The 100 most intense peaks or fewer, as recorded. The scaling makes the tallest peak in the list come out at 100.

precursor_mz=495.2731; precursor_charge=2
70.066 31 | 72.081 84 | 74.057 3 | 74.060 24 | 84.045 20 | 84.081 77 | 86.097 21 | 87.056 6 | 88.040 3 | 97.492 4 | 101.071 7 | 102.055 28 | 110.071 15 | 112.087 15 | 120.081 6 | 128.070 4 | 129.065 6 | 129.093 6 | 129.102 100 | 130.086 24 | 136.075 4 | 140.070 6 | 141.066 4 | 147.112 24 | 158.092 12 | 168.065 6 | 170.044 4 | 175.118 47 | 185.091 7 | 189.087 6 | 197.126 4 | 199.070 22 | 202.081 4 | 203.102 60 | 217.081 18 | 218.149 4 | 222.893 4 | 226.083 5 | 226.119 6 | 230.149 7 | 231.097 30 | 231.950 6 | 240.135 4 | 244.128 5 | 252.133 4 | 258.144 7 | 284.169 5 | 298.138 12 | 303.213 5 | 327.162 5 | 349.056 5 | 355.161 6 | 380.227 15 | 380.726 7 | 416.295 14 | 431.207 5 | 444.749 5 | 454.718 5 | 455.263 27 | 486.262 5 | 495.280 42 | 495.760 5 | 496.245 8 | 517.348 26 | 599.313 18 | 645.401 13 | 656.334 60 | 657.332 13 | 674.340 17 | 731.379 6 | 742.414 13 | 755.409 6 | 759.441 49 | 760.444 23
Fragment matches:
- y1 +R, 175.118
- y2 +K, 303.213
- y3 +I, 416.295
- y4 +T, 517.348
- y5 +Q, 645.401
- y6 +N, 759.441
- y6^2, 380.227
- y7^2 +E, 444.749
- b2 +TE, 231.097
- y1-NH3, 158.092
- y6-NH3, 742.414
- a1, 74.060
- a2, 203.102
- prec-H2O^2, 486.262
- imm E-H2O, 84.045
- imm K-NH3, 84.081
- imm L/I, 86.097
- imm N, 87.056
- imm Q, 101.071
- imm E, 102.055
- imm R-NH3, 112.087
- y6^2+i, 380.726
- y6+i, 760.444
Leading candidate: TENQTIKR, probability 99%
Chemical formula: C40H72N14O15
Calculated monoisotopic mass: 988.5302 Da
Error: +1.5 ppm
Intensity explained: 43%
Bonds covered: 7 of 7
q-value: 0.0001
Precursor neutral mass: 988.532 Da
Residues whose order the peaks leave open: none

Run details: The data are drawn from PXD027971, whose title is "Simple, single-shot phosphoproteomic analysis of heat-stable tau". Species in the dataset: Macaca mulatta and Rattus norvegicus. The sample: material: dorsolateral prefrontal cortex; time: 15.5 years of age; age group: young; extract: heat-stable fraction, total lysate (unenriched). Digestion: trypsin. Which instrument? Q Exactive.